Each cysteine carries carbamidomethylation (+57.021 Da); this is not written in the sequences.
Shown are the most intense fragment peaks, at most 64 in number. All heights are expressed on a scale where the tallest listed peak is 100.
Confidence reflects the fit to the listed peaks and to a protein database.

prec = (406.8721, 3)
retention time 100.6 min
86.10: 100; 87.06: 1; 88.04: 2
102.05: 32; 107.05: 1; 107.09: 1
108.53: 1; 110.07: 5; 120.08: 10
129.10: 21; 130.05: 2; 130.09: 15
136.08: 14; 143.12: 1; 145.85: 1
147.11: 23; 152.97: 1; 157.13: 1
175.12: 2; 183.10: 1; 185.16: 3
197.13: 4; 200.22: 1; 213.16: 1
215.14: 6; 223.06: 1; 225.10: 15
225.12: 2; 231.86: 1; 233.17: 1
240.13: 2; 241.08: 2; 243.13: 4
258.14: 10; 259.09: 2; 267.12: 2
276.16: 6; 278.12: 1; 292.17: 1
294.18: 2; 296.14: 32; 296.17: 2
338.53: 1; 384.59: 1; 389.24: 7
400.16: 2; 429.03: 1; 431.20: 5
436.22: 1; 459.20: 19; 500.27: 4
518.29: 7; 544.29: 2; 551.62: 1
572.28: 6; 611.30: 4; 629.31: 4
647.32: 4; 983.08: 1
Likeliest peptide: SHAYLEELEK (very high, 99%)
Molecular formula: C54H83N13O19
Matched intensity: 85%
From protein: Triosephosphate isomerase (tpiA, A0ABD7CBL9)
Measured neutral mass: 1217.594 Da
Order not fixed by the main ion series: S1-H2
Annotated peaks: 86.10 -> Imm-L/I, 102.05 -> Imm-E, 110.07 -> Imm-H, 129.10 -> y1-H2O, 130.09 -> y1-NH3, 136.08 -> Imm-Y, 147.11 -> y1, 215.14 -> int LE-CO, 225.10 -> b2, 241.08 -> int EE-H2O, 243.13 -> int LE, 258.14 -> y2-H2O, 259.09 -> int EE, 276.16 -> y2, 278.12 -> b3-H2O, 296.14 -> b3, 389.24 -> y3, 431.20 -> a4, 459.20 -> b4, 500.27 -> y4-H2O, 518.29 -> y4, 544.29 -> a5, 572.28 -> b5, 629.31 -> y5-H2O, 647.32 -> y5

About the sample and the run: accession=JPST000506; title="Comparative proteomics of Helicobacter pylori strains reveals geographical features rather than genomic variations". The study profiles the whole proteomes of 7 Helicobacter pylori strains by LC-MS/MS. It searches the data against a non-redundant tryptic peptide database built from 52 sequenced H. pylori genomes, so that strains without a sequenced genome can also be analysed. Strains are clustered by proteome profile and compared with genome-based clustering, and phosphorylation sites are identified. The sample: organism: Helicobacter pylori. Cleaved with trypsin.